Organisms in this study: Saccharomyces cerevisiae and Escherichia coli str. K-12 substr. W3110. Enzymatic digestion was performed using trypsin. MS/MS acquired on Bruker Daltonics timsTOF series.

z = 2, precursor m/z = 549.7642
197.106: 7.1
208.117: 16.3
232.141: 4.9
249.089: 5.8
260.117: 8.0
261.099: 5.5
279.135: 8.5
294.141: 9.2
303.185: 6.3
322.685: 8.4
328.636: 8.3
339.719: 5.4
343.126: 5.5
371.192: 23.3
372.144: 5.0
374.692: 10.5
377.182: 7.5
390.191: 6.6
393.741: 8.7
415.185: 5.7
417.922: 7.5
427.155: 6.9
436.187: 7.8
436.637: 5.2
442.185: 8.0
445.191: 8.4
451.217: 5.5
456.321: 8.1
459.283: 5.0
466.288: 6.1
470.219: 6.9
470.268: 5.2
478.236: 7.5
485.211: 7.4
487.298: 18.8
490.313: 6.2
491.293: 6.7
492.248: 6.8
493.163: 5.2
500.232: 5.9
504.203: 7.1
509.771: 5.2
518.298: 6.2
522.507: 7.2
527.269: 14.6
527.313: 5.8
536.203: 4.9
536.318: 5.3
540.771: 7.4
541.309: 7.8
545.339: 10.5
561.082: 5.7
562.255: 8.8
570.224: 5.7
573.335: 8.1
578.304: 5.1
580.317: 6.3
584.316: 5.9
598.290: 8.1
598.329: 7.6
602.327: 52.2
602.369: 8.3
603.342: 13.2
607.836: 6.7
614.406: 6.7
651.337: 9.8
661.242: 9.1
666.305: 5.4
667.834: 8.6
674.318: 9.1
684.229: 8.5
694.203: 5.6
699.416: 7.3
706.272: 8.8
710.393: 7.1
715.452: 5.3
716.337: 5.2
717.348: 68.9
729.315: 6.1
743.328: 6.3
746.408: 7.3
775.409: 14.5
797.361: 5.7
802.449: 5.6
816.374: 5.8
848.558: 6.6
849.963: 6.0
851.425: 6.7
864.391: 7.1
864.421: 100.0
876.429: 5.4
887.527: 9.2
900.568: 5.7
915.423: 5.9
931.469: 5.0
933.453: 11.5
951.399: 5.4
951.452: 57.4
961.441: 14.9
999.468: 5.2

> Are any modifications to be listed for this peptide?
None.

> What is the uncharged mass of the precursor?
That works out to 1097.514 Da: (m/z − 1.00728) × 2.

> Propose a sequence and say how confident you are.
FSFDDALAGR (confident)

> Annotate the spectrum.
232.141 → y2 +GR
487.298 → y5 +ALA
602.327 → y6 +D
717.348 → y7 +D
864.421 → y8 +F
951.452 → y9 +S
470.268 → y5-NH3
584.316 → y6-H2O
933.453 → y9-H2O
371.192 → internal DALA
415.185 → internal DDAL